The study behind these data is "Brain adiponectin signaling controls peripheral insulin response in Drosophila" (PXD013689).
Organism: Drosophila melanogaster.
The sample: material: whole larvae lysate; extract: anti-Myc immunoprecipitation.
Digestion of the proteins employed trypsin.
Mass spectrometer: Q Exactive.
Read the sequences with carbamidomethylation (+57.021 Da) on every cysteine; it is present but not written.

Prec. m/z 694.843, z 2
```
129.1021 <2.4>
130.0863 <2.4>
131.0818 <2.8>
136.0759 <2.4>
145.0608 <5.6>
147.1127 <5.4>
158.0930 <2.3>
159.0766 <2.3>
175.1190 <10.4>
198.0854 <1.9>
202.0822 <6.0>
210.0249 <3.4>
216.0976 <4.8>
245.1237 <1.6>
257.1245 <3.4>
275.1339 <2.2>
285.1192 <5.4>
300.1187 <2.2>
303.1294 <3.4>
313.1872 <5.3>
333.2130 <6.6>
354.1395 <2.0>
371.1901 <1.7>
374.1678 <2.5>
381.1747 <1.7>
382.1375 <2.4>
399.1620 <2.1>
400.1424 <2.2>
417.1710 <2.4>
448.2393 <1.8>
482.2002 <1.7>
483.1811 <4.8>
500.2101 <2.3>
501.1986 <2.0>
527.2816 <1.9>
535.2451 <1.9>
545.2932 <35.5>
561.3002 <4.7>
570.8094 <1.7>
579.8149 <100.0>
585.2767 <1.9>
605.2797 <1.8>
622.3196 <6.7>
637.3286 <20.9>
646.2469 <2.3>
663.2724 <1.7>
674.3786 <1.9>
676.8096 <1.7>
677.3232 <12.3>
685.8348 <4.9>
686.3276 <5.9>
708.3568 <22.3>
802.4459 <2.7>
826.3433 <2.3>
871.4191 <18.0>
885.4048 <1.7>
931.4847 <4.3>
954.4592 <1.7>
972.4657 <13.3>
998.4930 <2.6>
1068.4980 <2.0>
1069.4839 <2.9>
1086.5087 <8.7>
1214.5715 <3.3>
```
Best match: DDAREQLGISER (firm, 99%)
Mods: none
Calculated mass: 1387.6692 Da
Observed mass: 1387.671 Da
Residues whose order the peaks leave open: A3-R4, S10-E11
Fragment ions:
```
129.1021 <2.4> ?
130.0863 <2.4> ?
131.0818 <2.8> ?
136.0759 <2.4> ?
145.0608 <5.6> ?
147.1127 <5.4> ?
158.0930 <2.3> y(1)-NH3
159.0766 <2.3> ?
175.1190 <10.4> y(1)
198.0854 <1.9> ?
202.0822 <6.0> ?
210.0249 <3.4> ?
216.0976 <4.8> ?
245.1237 <1.6> ?
257.1245 <3.4> ?
275.1339 <2.2> ?
285.1192 <5.4> ?
300.1187 <2.2> ?
303.1294 <3.4> ?
313.1872 <5.3> ?
333.2130 <6.6> ?
354.1395 <2.0> ?
371.1901 <1.7> int. EQL
374.1678 <2.5> y(3)-NH3
381.1747 <1.7> ?
382.1375 <2.4> ?
399.1620 <2.1> ?
400.1424 <2.2> ?
417.1710 <2.4> ?
448.2393 <1.8> ?
482.2002 <1.7> ?
483.1811 <4.8> ?
500.2101 <2.3> ?
501.1986 <2.0> ?
527.2816 <1.9> ?
535.2451 <1.9> ?
545.2932 <35.5> ?
561.3002 <4.7> y(5)
570.8094 <1.7> y(10)-H2O++
579.8149 <100.0> y(10)++
585.2767 <1.9> ?
605.2797 <1.8> ?
622.3196 <6.7> ?
637.3286 <20.9> y(11)++
646.2469 <2.3> ?
663.2724 <1.7> ?
674.3786 <1.9> y(6)
676.8096 <1.7> ?
677.3232 <12.3> ?
685.8348 <4.9> parent-H2O++
686.3276 <5.9> parent-NH3++
708.3568 <22.3> ?
802.4459 <2.7> y(7)
826.3433 <2.3> ?
871.4191 <18.0> ?
885.4048 <1.7> b(8)
931.4847 <4.3> y(8)
954.4592 <1.7> ?
972.4657 <13.3> ?
998.4930 <2.6> b(9)
1068.4980 <2.0> b(10)-NH3
1069.4839 <2.9> ?
1086.5087 <8.7> ?
1214.5715 <3.3> b(11)
```